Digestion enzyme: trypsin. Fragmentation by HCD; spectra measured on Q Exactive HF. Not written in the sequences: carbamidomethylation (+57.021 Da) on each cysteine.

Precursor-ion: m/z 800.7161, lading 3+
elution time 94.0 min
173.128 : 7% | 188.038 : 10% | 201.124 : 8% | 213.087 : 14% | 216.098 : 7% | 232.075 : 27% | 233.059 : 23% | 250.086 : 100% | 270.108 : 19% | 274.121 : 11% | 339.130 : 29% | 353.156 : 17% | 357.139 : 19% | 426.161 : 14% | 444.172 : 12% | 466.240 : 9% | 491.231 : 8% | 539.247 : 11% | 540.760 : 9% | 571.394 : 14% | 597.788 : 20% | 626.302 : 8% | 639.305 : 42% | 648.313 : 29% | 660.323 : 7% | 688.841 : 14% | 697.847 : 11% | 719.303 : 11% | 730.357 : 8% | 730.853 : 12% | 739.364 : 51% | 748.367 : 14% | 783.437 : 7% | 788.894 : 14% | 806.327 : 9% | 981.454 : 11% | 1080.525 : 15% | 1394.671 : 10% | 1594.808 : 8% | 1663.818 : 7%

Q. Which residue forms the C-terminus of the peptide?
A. Alanine, A.

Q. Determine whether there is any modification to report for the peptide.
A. No modification to report.

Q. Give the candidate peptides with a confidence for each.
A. TNHIGHTGYVNTVTVSPDGSLCA, 0.99

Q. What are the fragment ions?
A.
  173.128 internal-TV-CO
  201.124 internal-TV
  213.087 internal-PD
  216.098 b2
  232.075 y2-H2O
  250.086 y2
  270.108 internal-PDG
  274.121 internal-LC
  353.156 b3
  357.139 internal-SPDG
  466.240 b4
  491.231 b9++
  540.760 b10++
  597.788 b11++
  639.305 b12-H2O++
  648.313 b12++
  660.323 b6
  688.841 b13-H2O++
  697.847 b13++
  719.303 y7
  739.364 b14-H2O++
  748.367 b14++
  788.894 b15-H2O++
  806.327 y8
  981.454 b9
  1080.525 b10
  1394.671 b13
  1594.808 b15
  1663.818 b16-H2O

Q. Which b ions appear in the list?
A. b2, b3, b4, b6, b9, b10, b11, b12, b13, b14 and b15.